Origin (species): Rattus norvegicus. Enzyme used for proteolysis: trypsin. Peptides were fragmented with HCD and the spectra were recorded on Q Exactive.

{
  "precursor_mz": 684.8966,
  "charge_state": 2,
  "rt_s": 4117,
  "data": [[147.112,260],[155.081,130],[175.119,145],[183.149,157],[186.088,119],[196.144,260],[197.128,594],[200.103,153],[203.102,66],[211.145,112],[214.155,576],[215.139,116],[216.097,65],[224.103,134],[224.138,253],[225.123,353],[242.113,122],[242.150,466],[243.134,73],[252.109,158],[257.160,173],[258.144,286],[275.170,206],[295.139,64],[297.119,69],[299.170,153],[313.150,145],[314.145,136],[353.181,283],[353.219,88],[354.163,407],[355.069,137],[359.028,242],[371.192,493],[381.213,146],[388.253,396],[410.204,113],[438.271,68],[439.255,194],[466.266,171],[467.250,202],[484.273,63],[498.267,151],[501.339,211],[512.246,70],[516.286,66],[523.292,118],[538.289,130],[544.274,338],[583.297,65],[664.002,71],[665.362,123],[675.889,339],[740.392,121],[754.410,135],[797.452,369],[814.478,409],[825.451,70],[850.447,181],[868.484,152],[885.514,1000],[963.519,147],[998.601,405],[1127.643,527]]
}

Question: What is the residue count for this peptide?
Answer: 12 amino acid residues.

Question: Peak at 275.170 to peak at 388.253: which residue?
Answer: Gap 113.083: leucine or isoleucine (L/I), residue mass 113.084.

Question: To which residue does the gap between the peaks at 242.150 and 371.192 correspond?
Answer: The gap is 129.042, which matches glutamate (E), residue mass 129.043.

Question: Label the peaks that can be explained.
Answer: y1 (147.112), QG internal (186.088), AQ internal (200.103), a2 (214.155), LE-CO internal (215.139), b2-H2O (224.138), b2-NH3 (225.123), b2 (242.150), LE internal (243.134), y2-H2O (257.160), y2-NH3 (258.144), y2 (275.170), GQI internal (299.170), QGQ internal (314.145), b3-H2O (353.181), b3-NH3 (354.163), b3 (371.192), y3 (388.253), b4-H2O (466.266), b4-NH3 (467.250), b4 (484.273), y4 (501.339), b5-NH3 (538.289), b6-H2O (665.362), prec-H2O++ (675.889), b7 (740.392), y7-NH3 (797.452), y7 (814.478), b8-H2O (850.447), y8-NH3 (868.484), y8 (885.514), b9-H2O (963.519), y9 (998.601), y10 (1127.643)

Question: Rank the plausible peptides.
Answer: QLEIAQGQILQK [high, 99%]

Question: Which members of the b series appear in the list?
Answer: b2, b3, b4 and b7.

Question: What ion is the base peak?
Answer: mz=885.514; ion=y8; description=the last 8 residues (AQGQILQK), charge 1+